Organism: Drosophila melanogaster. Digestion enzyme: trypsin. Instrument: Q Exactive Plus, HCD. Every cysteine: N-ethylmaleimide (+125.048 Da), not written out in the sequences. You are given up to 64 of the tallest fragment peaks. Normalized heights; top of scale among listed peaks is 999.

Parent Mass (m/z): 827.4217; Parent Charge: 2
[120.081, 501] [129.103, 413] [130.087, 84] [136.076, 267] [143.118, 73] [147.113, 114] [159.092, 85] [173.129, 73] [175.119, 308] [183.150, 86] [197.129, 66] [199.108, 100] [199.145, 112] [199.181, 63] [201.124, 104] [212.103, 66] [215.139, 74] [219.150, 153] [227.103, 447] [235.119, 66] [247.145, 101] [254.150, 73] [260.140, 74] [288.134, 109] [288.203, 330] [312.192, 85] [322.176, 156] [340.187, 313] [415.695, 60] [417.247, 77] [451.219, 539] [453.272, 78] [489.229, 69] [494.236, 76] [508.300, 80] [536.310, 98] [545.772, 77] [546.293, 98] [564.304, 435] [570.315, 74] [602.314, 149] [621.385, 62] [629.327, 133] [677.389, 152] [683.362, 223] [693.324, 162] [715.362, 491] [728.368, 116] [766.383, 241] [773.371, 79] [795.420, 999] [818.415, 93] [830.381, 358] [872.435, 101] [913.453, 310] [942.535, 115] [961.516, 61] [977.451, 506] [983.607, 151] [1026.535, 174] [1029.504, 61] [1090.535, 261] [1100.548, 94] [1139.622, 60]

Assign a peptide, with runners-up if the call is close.
[Gln->pyro-Glu]-QLPELLFHM[Oxidation]EELR, 99%

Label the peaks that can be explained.
mz,ion
120.08,immonium F
175.12,y1
197.13,a2
199.11,PE-CO internal
227.10,PE internal
288.20,y2
322.18,b3
340.19,LPE internal
415.70,y6^2
417.25,y3
451.22,b4
453.27,LPEL internal
489.23,y7^2
536.31,a5
545.77,y8^2
546.29,y4
564.30,b5
570.32,y9-CH4SO^2
602.31,y9^2
629.33,y5-CH4SO
677.39,b6
683.36,y11-CH4SO^2
693.32,y5
715.36,y11^2
766.38,y6-CH4SO
795.42,prec-CH4SO^2
818.42,prec-H2O^2
830.38,y6
913.45,y7-CH4SO
961.52,b8
977.45,y7
1026.54,y8-CH4SO
1090.54,y8
1139.62,y9-CH4SO

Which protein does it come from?
Membrane-associated protein Hem (Hem, P55162), residues 404 to 416.

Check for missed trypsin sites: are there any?
No missed cleavages.

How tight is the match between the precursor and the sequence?
The mass error is +3.4 ppm, as the calculated m/z is 827.4189.

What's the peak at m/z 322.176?
That peak, m/z 322.176, is b3: the first 3 residues (QLP), charge 1+.